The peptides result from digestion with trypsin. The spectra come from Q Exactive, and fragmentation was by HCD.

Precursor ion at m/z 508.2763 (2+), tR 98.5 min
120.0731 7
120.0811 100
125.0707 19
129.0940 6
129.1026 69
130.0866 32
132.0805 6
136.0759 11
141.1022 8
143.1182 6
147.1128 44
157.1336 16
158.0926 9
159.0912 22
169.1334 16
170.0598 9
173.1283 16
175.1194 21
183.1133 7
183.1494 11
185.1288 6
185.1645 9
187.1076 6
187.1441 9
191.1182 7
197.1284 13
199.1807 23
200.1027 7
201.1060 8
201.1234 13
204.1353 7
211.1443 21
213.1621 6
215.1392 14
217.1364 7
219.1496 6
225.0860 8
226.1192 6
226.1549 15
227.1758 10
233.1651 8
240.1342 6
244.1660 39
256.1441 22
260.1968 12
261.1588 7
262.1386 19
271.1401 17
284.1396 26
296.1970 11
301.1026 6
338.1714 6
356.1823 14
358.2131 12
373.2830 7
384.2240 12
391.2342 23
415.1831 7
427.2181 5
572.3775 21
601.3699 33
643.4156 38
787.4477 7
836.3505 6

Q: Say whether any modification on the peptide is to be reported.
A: No modifications to list.

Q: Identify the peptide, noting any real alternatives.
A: MPWPIFPK (confidence 98%)

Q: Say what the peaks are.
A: y1 +K (147.1128), y2 +P (244.1660), y3 +F (391.2342), y5 +PI (601.3699), y6 +W (787.4477), b3 +MPW (415.1831), y1-H2O (129.1026), y1-NH3 (130.0866), y2-H2O (226.1549), a2 (201.1060), internal PIF (358.2131), imm(F) (120.0811), imm(W) (159.0912)